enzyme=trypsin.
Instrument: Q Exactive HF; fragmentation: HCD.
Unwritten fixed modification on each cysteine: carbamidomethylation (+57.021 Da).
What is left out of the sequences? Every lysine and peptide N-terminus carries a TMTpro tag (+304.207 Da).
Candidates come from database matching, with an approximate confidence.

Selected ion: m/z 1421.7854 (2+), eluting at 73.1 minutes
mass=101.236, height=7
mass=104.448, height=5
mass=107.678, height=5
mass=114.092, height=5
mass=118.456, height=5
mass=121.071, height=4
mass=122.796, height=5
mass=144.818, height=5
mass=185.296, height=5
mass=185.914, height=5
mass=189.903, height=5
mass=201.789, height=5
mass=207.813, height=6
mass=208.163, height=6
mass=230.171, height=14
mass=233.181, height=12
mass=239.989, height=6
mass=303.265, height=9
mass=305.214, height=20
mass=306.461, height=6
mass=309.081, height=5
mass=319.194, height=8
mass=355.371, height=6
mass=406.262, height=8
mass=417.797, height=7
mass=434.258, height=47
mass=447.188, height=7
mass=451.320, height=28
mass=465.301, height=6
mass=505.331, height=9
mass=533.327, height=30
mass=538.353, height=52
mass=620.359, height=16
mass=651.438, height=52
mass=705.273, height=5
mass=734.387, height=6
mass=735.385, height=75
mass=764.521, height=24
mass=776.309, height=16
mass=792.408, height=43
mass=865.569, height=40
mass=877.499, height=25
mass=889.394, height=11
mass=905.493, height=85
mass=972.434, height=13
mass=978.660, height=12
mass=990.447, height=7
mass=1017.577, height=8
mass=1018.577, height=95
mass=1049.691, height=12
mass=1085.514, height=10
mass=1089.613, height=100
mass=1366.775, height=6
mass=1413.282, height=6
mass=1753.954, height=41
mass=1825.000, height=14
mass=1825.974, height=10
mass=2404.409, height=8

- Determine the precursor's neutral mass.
  The calculation (m/z − 1.00728) × 2 returns 2841.556 Da.

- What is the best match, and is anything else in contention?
  EVSDGIIAPGYEEEALTILSK
Conf.: secure, 99%

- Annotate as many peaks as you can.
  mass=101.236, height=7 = ?
mass=104.448, height=5 = ?
mass=107.678, height=5 = ?
mass=114.092, height=5 = ?
mass=118.456, height=5 = ?
mass=121.071, height=4 = ?
mass=122.796, height=5 = ?
mass=144.818, height=5 = ?
mass=185.296, height=5 = ?
mass=185.914, height=5 = ?
mass=189.903, height=5 = ?
mass=201.789, height=5 = ?
mass=207.813, height=6 = ?
mass=208.163, height=6 = ?
mass=230.171, height=14 = ?
mass=233.181, height=12 = ?
mass=239.989, height=6 = ?
mass=303.265, height=9 = ?
mass=305.214, height=20 = intact tag
mass=306.461, height=6 = ?
mass=309.081, height=5 = ?
mass=319.194, height=8 = ?
mass=355.371, height=6 = ?
mass=406.262, height=8 = a1
mass=417.797, height=7 = ?
mass=434.258, height=47 = b1
mass=447.188, height=7 = int PGYE
mass=451.320, height=28 = y1
mass=465.301, height=6 = ?
mass=505.331, height=9 = a2
mass=533.327, height=30 = b2
mass=538.353, height=52 = y2
mass=620.359, height=16 = b3
mass=651.438, height=52 = y3
mass=705.273, height=5 = int PGYEEE
mass=734.387, height=6 = ?
mass=735.385, height=75 = b4
mass=764.521, height=24 = y4
mass=776.309, height=16 = ?
mass=792.408, height=43 = b5
mass=865.569, height=40 = y5
mass=877.499, height=25 = a6
mass=889.394, height=11 = ?
mass=905.493, height=85 = b6
mass=972.434, height=13 = ?
mass=978.660, height=12 = y6
mass=990.447, height=7 = ?
mass=1017.577, height=8 = y16-NH3^2
mass=1018.577, height=95 = b7
mass=1049.691, height=12 = y7
mass=1085.514, height=10 = ?
mass=1089.613, height=100 = b8
mass=1366.775, height=6 = ?
mass=1413.282, height=6 = p-NH3^2
mass=1753.954, height=41 = y13
mass=1825.000, height=14 = y14
mass=1825.974, height=10 = ?
mass=2404.409, height=8 = ?

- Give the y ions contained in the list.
  y1, y2, y3, y4, y5, y6, y7, y13 and y14.

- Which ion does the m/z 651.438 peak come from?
  Peak at m/z 651.438, assigned y3: the last 3 residues (LSK), charge 1+.

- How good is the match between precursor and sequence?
  Against the calculated m/z of 1421.7827, the error is +1.9 ppm.